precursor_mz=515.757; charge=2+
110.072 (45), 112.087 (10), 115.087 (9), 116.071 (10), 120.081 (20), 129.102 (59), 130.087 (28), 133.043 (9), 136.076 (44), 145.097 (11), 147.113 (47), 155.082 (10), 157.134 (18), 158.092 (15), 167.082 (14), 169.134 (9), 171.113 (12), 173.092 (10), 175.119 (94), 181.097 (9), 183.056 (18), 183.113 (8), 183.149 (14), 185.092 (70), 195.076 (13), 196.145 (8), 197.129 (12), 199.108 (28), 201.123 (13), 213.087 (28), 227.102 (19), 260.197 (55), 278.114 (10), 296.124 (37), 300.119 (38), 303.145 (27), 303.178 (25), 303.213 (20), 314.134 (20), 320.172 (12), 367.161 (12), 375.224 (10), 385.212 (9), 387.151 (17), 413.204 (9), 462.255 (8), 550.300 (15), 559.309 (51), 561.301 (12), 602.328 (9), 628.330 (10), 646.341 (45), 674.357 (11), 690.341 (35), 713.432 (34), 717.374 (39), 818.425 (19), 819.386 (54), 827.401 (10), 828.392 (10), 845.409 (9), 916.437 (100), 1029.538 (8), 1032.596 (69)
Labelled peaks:
* 129.102 = y1-H2O
* 130.087 = y1-NH3
* 147.113 = y1
* 185.092 = a2
* 195.076 = b2-H2O
* 213.087 = b2
* 260.197 = y2
* 296.124 = b3-H2O
* 300.119 = internal-PSD
* 314.134 = b3
* 367.161 = b4-H2O
* 375.224 = y3
* 387.151 = internal-SPSD
* 413.204 = internal-PSDL
* 462.255 = y4
* 559.309 = y5
* 628.330 = y6-H2O
* 646.341 = y6
* 717.374 = y7
* 818.425 = y8
Interpretation: DPTASPSDLK
Probability: 0.99
Modified residues: none; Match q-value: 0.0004; Organism: Spodoptera frugiperda; Neutral mass: 1029.499 Da; Order taken from the database: D1-P2

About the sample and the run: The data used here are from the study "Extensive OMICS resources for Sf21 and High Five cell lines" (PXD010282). The study's record names Spodoptera frugiperda and Trichoplusia ni. The sample: strain: Sf21; material: cells; extract: tryptic peptides, high pH reversed-phase prefractionated; method: MaxQuant Andromeda peak list, HCD FTMS. The peptides come from proteins digested with trypsin. Fragments with a clear isotope pattern were recalculated as singly charged ions.